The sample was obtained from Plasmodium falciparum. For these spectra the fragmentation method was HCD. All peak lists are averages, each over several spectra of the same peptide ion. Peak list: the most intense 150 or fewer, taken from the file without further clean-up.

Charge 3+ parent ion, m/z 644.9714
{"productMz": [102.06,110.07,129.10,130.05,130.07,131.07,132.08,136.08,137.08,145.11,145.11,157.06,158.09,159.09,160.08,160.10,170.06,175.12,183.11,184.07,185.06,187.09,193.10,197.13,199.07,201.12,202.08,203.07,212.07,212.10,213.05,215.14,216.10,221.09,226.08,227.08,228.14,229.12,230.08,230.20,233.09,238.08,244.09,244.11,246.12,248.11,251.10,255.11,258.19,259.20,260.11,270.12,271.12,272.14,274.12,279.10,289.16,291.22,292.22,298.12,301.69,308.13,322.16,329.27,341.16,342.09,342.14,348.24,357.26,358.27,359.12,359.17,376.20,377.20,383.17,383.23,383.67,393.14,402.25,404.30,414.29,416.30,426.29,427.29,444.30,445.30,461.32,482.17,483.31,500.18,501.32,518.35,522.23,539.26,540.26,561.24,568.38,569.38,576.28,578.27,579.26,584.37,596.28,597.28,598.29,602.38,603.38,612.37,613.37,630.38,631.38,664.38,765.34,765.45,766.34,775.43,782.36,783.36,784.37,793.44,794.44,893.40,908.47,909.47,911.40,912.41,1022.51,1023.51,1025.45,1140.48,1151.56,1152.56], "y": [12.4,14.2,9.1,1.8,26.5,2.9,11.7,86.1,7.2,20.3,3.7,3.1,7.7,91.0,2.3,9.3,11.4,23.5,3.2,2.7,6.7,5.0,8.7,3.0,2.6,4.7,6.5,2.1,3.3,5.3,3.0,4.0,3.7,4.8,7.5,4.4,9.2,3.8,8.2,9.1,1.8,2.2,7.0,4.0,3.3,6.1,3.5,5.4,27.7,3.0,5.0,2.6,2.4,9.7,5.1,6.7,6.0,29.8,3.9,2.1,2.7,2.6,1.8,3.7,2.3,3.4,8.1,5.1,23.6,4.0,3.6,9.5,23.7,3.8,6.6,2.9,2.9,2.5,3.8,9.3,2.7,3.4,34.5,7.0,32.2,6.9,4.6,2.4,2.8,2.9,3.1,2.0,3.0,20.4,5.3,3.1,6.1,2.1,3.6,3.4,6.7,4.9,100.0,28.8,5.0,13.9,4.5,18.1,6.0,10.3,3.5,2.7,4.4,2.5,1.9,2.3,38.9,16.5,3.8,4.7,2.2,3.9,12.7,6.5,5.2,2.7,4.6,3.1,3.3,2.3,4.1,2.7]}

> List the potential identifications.
(+144.10)-LVSWYDNEWGYSNR (99%)

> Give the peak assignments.
102.06: imm E, 136.08: imm Y, 137.08: imm Y iso1, 145.11: intact tag, 158.09: y(1)-NH3, 159.09: imm W, 160.10: imm W iso1, 175.12: y(1), 184.07: int(SN-H2O), 193.10: int(GY-CO), 202.08: int(SN), 216.10: int(NE-CO), 221.09: int(GY), 226.08: int(NE-H2O), 230.08: int(DN), 230.20: a(1), 233.09: int(YS-H2O), 244.09: int(NE), 244.11: int(WG), 246.12: int(SW-CO), 251.10: int(YS), 258.19: b(1), 259.20: b(1) iso1, 272.14: y(2)-NH3, 274.12: int(SW), 279.10: int(YD), 289.16: y(2), 308.13: int(GYS), 329.27: a(2), 357.26: b(2), 358.27: b(2) iso1, 359.12: int(DNE), 359.17: y(3)-NH3, 376.20: y(3), 377.20: y(3) iso1, 383.17: y(6)-NH3^2, 383.67: y(6)-NH3^2 iso1, 393.14: int(YDN), 416.30: a(3), 426.29: b(3)-H2O, 427.29: b(3)-H2O iso1, 444.30: b(3), 445.30: b(3) iso1, 522.23: y(4)-NH3, 539.26: y(4), 540.26: y(4) iso1, 578.27: y(5)-H2O, 579.26: y(5)-NH3, 596.28: y(5), 597.28: y(5) iso1, 598.29: y(5) iso2, 602.38: a(4), 603.38: a(4) iso1, 612.37: b(4)-H2O, 613.37: b(4)-H2O iso1, 630.38: b(4), 631.38: b(4) iso1, 765.34: y(6)-NH3, 765.45: a(5), 766.34: y(6)-NH3 iso1, 775.43: b(5)-H2O, 782.36: y(6), 783.36: y(6) iso1, 784.37: y(6) iso2, 793.44: b(5), 794.44: b(5) iso1, 893.40: y(7)-H2O, 908.47: b(6), 909.47: b(6) iso1, 911.40: y(7), 912.41: y(7) iso1, 1022.51: b(7), 1023.51: b(7) iso1, 1025.45: y(8), 1140.48: y(9), 1151.56: b(8), 1152.56: b(8) iso1

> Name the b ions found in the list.
b1, b2, b3, b4, b5, b6, b7 and b8.

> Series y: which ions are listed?
y1, y2, y3, y4, y5, y6, y7, y8 and y9.

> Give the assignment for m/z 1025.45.
What appears at m/z 1025.45 is y(8), namely the last 8 residues (NEWGYSNR), charge 1+.